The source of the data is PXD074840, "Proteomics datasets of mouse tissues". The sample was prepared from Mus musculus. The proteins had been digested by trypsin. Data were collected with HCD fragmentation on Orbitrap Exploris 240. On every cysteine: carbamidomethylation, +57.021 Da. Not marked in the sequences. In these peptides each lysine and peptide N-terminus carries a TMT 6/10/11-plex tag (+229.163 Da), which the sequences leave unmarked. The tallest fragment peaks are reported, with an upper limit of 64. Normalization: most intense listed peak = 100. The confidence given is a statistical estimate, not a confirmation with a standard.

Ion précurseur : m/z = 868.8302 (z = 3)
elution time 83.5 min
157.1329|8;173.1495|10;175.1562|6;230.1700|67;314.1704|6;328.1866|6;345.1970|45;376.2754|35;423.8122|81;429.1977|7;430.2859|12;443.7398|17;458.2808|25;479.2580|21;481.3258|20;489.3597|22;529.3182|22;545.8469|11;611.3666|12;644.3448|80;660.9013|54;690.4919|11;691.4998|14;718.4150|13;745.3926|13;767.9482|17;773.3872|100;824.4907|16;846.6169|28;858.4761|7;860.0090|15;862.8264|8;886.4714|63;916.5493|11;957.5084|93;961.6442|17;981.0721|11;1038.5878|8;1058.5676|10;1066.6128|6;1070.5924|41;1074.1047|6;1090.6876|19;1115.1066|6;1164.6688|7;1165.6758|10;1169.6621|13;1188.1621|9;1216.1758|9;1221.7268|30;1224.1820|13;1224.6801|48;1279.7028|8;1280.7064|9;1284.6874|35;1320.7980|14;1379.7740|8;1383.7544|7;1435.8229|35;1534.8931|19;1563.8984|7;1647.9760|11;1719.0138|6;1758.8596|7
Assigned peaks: 376.2754: y1 +K, 489.3597: y2 +L, 846.6169: y3 +K, 423.8122: y3^2, 961.6442: y4 +D, 481.3258: y4^2, 1090.6876: y5 +E, 545.8469: y5^2, 1221.7268: y6 +M, 611.3666: y6^2, 1320.7980: y7 +V, 660.9013: y7^2, 1435.8229: y8 +D, 718.4150: y8^2, 1534.8931: y9 +V, 767.9482: y9^2, 1647.9760: y10 +L, 824.4907: y10^2, 1719.0138: y11 +A, 860.0090: y11^2, 916.5493: y12^2 +L, 981.0721: y13^2 +E, 1038.5878: y14^2 +D, 1074.1047: y15^2 +A, 345.1970: b1 +D, 458.2808: b2 +L, 529.3182: b3 +A, 644.3448: b4 +D, 773.3872: b5 +E, 886.4714: b6 +L, 957.5084: b7 +A, 1070.5924: b8 +L, 1169.6621: b9 +V, 1284.6874: b10 +D, 1383.7544: b11 +V, 1758.8596: b14 +MED, 1058.5676: b15^2 +K, 1115.1066: b16^2 +L, 430.2859: a2, 745.3926: a5, 858.4761: a6, 862.8264: p-H2O^3, 314.1704: ELA internal, 328.1866: LVD internal, 429.1977: LADE internal, 230.1700: cleaved tag
Top hit: DLADELALVDVMEDKLK
Match confidence: secure, 99%
PTMs: only the fixed ones; Elemental formula: C107[13C]12H201N22[15N]3O36S; Calculated mass: 2603.4700 Da; Precursor mass error: -0.5 ppm; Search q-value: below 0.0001; Protein match: L-lactate dehydrogenase A chain (Ldha, P06151); Precursor neutral mass: 2603.469 Da